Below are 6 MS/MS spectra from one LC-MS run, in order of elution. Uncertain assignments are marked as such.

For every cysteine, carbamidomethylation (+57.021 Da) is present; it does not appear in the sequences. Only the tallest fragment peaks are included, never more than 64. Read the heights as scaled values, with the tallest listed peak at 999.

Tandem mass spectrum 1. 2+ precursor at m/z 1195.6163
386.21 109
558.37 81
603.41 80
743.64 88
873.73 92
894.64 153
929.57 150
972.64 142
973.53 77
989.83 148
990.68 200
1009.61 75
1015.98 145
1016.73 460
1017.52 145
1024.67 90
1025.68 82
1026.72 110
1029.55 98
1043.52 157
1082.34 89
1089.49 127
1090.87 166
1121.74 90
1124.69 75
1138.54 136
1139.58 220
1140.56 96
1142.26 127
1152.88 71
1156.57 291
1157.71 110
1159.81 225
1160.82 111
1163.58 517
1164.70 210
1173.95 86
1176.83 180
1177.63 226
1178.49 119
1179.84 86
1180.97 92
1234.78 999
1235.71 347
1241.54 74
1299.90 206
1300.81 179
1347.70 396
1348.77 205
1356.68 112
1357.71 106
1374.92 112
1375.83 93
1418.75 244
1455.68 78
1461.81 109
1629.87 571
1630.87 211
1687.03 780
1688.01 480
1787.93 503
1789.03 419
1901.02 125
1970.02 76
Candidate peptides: {"LNDFLTGPNAIAFSTEDVVAPAK": "99%"}
Calculated monoisotopic mass: 2389.2165 Da
Share of listed intensity explained: 68%
Protein: Large ribosomal subunit protein uL10 (rplJ, P42923)
Residues the ladder does not order: L1-N2, P8-N9, T15-V19, A20-K23
Annotation: y12 = 1234.78, y17 = 1687.03, y16 = 1629.87, y11 = 1163.58, y18 = 1787.93, y17+i = 1688.01, y10 = 1016.73, y18+i = 1789.03, y13 = 1347.70, y12+i = 1235.71, b11 = 1156.57, y14 = 1418.75, b11-NH3 = 1139.58, y16+i = 1630.87, y11+i = 1164.70, y13+i = 1348.77, b10 = 1043.52, y18²⁺ = 894.64, y9 = 929.57, b9 = 972.64, b11-H2O = 1138.54, y19 = 1901.02, b13-H2O = 1356.68, b11+i = 1157.71, y4 = 386.21, b14 = 1461.81, b11-NH3+i = 1140.56, y20²⁺ = 1024.67, y21²⁺ = 1082.34, b5 = 603.41, b9+i = 973.53

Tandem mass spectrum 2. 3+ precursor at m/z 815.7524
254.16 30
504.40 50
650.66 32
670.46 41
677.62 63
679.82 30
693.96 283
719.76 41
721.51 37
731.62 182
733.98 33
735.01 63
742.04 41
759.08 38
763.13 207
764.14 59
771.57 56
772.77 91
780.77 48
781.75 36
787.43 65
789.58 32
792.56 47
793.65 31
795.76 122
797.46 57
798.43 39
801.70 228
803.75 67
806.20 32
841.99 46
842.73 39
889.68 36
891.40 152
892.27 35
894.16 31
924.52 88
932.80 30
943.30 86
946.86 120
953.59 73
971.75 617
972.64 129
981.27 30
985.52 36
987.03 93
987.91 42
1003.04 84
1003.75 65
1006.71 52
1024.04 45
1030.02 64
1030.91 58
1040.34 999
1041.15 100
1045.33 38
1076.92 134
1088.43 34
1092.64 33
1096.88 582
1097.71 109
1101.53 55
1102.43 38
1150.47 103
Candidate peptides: {"[Delta:H(2)C(2)]-NIIHGSDSLESAEREINIFFK": "80%"}
Annotation: y18²⁺ = 1040.34, y17²⁺ = 971.75, y19²⁺ = 1096.88, y18³⁺ = 693.96, b7 or y20-H2O³⁺ = 763.13, y19³⁺ = 731.62, b19²⁺ = 1076.92, b17²⁺ = 946.86, b20²⁺ = 1150.47, y16²⁺ = 943.30, b18²⁺ = 1003.04, y11²⁺ = 677.62, b4 = 504.40, y14²⁺ = 841.99, y12²⁺ = 742.04, b16²⁺ = 889.68, b10 = 1092.64, b2 = 254.16

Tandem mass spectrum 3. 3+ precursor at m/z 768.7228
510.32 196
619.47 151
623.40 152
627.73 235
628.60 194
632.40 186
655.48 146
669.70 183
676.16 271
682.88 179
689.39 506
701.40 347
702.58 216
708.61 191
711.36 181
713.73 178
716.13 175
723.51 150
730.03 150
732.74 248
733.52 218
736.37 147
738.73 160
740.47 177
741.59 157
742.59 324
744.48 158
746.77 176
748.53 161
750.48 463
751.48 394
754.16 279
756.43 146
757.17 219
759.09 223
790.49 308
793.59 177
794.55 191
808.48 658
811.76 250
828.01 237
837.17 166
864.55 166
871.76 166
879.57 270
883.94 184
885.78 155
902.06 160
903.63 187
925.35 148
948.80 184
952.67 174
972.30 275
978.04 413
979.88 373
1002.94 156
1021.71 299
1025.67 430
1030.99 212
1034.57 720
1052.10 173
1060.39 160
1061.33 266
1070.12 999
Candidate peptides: {"AVEQAELNGLNDFLTGPNAIAF": "90%"}
Calculated monoisotopic mass: 2303.1434 Da
Share of listed intensity explained: 32%
Protein: Large ribosomal subunit protein uL10 (rplJ, P42923)
Residues the ladder does not order: A1-L10, N11-F13, N18-A19
Annotation: b21²⁺ = 1070.12, b20²⁺ = 1034.57, b15²⁺ = 808.48, y7 = 689.39, b10 = 1025.67, b19²⁺ = 978.04, b13²⁺ = 701.40, y8 = 790.49, y9 = 903.63, y6 = 632.40, b16²⁺ = 837.17, b17²⁺ = 885.78

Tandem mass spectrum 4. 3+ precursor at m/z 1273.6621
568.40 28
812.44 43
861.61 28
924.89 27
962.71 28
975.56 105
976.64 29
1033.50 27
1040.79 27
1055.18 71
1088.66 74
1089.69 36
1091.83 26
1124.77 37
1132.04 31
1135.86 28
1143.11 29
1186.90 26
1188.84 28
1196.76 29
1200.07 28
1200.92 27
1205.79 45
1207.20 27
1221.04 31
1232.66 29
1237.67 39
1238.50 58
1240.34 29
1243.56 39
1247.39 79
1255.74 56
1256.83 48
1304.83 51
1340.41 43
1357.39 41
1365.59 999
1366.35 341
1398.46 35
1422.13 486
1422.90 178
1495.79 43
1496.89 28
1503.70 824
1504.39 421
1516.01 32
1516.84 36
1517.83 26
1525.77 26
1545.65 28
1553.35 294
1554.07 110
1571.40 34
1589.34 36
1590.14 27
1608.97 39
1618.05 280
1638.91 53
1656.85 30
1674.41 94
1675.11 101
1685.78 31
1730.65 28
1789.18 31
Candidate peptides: {"ELDILEVYLPEQLSEEELRTIVN[Deamidated]ETIAEVGASSK at M+1": "55%", "ELDILEVYLPEQ[Deamidated]LSEEELRTIVNETIAEVGASSK at M+1": "30%"}
Protein: Uncharacterized protein YqeY (yqeY, P54464)
Annotation for the first candidate: y25²⁺ = 1365.59, y27²⁺ = 1503.70, y26²⁺ = 1422.13, y28²⁺ = 1553.35, y29²⁺ = 1618.05, b8 = 975.56, y30²⁺ = 1674.41, b7 = 812.44, b27²⁺ = 1571.40, y21²⁺ = 1132.04, b8+i = 976.64, y9 = 861.61, y10 = 962.71

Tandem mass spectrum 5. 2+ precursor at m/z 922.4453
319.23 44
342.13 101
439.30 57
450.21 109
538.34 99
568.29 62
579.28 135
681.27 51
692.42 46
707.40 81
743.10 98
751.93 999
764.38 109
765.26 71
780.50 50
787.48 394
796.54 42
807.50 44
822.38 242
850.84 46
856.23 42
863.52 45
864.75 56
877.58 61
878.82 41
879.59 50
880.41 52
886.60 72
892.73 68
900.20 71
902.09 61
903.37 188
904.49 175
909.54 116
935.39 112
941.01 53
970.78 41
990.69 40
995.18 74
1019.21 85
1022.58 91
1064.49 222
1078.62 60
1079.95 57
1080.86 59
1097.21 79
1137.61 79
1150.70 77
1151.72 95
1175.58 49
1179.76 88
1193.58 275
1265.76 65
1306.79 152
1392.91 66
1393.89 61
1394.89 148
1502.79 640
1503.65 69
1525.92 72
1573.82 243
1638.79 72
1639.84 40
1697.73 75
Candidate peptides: {"[Delta:H(2)C(2)]-MIAPVLEELDQEMGDK": "90%"}
Calculated monoisotopic mass: 1842.8743 Da
Share of listed intensity explained: 66%
Protein: Thioredoxin (trxA, P14949)
Residues the ladder does not order: M1-I2, G14-D15
Annotation: y13²⁺ = 751.93, y13 = 1502.79, y14²⁺ = 787.48, y10 = 1193.58, y14 = 1573.82, y7 = 822.38, y9 = 1064.49, y11 = 1306.79, b12 = 1394.89, y5 = 579.28, b8 = 909.54, y8 = 935.39, y4 = 450.21, b3 = 342.13, b5 = 538.34, y13-H2O²⁺ = 743.10, b9 = 1022.58, y6 = 707.40, b10 = 1137.61, b15 = 1697.73, b13 = 1525.92, y13+i = 1503.65, b11 = 1265.76, b4 = 439.30, b7 = 780.50, y10-H2O = 1175.58, y3 = 319.23

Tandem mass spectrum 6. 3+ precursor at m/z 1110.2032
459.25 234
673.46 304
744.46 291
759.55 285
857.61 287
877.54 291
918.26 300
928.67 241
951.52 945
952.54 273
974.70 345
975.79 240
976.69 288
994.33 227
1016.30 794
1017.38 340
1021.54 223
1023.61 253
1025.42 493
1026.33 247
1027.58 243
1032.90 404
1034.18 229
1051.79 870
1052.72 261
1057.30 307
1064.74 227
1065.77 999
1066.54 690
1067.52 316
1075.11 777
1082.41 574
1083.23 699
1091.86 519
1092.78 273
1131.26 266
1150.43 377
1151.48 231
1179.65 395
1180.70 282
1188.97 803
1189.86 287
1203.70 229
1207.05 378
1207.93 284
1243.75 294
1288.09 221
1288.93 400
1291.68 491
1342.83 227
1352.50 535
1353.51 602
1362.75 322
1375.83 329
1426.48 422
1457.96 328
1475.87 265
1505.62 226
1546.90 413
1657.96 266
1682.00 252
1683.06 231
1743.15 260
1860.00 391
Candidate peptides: {"DDSSAFGAYLHMGGRIGVLTVLN[Deamidated]GTTDEETAK at M+2": "90%"}
Calculated monoisotopic mass: 3325.5773 Da
Share of listed intensity explained: 37%
Protein: Elongation factor Ts (tsf, P80700)
Residues the ladder does not order: D1-S3, S4-A5, F6-A8, M12-G13, G14-V18, G24-D27, E28-K32
Annotation: y9 = 951.52, b23²⁺ = 1188.97, b20-H2O²⁺ or y20²⁺ = 1016.30, y21²⁺ = 1082.41, b13 = 1352.50, b20²⁺ = 1025.42, y27²⁺ = 1426.48, y24²⁺ = 1288.93, y11 = 1179.65, y23²⁺ = 1207.05, y22²⁺ = 1150.43, b19²⁺ = 974.70, b27²⁺ = 1375.83, b18²⁺ = 918.26, y8-NH3 or y25-H2O³⁺ = 877.54, y11+i = 1180.70, y9+i = 952.54, b22²⁺ = 1131.26, y14-NH3 = 1475.87, b10 = 1027.58, y29²⁺ = 1505.62

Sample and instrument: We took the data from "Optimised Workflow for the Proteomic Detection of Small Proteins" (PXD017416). The sample under study is from Bacillus subtilis subsp. subtilis str. 168. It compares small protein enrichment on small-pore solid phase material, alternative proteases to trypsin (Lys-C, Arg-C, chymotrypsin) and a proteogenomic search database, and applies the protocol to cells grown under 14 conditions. Experimental condition: strain: 168 trp+; material: cells (intracellular proteins); extract: Lys-C digest; method: LTQ Orbitrap Elite, CID. Proteins were subjected to digestion with trypsin. The peptide ions were fragmented by CID. Low-resolution MS/MS; allow 0.5 m/z on fragment masses.